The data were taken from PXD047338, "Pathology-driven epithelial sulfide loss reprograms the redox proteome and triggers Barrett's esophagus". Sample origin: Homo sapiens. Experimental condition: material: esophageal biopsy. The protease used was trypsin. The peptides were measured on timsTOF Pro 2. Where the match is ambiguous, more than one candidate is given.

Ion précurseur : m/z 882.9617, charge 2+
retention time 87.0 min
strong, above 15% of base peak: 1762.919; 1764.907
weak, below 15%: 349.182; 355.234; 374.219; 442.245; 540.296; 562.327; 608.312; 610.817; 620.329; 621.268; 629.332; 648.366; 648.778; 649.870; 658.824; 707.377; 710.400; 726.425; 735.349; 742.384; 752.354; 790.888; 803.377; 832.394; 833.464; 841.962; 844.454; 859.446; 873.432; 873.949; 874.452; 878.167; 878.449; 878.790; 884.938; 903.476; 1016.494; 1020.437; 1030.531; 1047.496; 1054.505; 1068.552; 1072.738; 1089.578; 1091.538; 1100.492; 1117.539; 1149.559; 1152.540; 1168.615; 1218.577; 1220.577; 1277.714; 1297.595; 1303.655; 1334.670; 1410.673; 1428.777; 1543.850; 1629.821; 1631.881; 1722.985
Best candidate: AIVAIENPADVSVISSR plus an aluminium ion in place of three protons (+23.958 Da), site not determined
Confidence in the match: 40%
Observed mass: 1763.909 Da
Peak identities:
ion	m/z
parent	1764.907
y6	648.366
parent-NH3++	874.452
b11	1117.539
parent-H2O++	873.949
y15++	790.888
y13	1410.673
y10	1054.505
b13	1303.655
b4	355.234
y3	349.182
y12	1297.595